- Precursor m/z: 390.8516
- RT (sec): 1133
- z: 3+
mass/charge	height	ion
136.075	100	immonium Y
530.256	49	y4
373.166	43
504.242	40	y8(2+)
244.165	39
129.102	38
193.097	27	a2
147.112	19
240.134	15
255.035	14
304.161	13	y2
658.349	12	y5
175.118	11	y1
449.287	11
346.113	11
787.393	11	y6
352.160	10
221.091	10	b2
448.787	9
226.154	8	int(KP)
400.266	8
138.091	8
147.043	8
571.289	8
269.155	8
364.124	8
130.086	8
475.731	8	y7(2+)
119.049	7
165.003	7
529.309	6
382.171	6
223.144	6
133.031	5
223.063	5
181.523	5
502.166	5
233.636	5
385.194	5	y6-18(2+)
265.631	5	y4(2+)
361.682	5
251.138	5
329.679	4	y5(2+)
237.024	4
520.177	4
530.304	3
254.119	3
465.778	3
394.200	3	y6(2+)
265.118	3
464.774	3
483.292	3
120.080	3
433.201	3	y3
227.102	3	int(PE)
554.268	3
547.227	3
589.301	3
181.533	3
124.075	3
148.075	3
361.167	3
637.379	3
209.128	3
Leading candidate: YGYEKPEER [confident]
Modified residues: none | Theoretical neutral mass: 1169.5353 Da | Precursor error: -2.0 ppm | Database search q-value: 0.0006 | Measured neutral mass: 1169.533 Da

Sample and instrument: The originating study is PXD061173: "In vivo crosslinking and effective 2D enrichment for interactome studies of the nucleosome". organism=Homo sapiens. The sample: strain: K562; material: whole cells; treatment: in vivo crosslinking with DSBSO; dose: 2 mM DSBSO; extract: DBCO bead affinity enrichment of crosslinked peptides, size exclusion fractionation; fraction: SEC fraction 10. Digestion protease: trypsin. Setup: Orbitrap Eclipse, HCD.